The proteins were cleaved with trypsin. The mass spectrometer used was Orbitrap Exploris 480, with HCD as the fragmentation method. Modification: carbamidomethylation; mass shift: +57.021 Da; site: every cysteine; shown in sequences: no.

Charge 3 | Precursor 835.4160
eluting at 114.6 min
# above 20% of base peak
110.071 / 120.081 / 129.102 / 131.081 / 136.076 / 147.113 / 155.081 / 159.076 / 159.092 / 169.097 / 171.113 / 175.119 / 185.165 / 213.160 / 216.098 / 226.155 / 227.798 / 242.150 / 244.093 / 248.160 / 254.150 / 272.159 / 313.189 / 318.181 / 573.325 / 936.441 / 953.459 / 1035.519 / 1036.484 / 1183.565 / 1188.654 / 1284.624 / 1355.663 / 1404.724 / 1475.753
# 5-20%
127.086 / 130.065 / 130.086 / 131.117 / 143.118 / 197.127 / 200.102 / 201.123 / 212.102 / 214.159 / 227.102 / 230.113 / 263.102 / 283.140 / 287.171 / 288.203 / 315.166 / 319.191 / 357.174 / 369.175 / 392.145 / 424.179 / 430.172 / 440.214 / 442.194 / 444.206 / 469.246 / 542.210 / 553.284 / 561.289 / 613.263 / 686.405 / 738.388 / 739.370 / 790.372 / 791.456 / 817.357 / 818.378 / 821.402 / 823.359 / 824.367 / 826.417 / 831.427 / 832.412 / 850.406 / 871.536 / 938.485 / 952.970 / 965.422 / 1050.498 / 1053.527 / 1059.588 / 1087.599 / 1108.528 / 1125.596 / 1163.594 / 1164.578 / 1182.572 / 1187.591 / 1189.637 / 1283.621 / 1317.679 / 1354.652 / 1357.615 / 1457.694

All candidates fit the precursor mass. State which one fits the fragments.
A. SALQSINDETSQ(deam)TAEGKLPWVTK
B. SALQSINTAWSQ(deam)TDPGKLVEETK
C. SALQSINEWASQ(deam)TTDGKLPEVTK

C; SALQSINEWASQ(deam)TTDGKLPEVTK. The number of matched b and y ions is 6 for A, 5 for B and 17 for C.

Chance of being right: 95%
Marked peaks: 129.10 -> y1-H2O, 130.09 -> y1-NH3, 131.08 -> a2, 147.11 -> y1, 159.08 -> b2, 159.09 -> W immonium, 248.16 -> y2, 254.15 -> b3-H2O, 272.16 -> b3, 287.17 -> y5^2+, 313.19 -> int ALQ, 315.17 -> int SIN, 430.17 -> int NEW, 444.21 -> int SINE, 469.25 -> b5-H2O, 573.33 -> y5, 686.41 -> y6, 738.39 -> y14^2+, 831.43 -> y15^2+, 871.54 -> y8, 952.97 -> y17^2+, 1087.60 -> y10, 1108.53 -> y20-NH3^2+, 1164.58 -> y21-H2O^2+, 1187.59 -> b11, 1188.65 -> y11, 1317.68 -> y12, 1404.72 -> y13, 1475.75 -> y14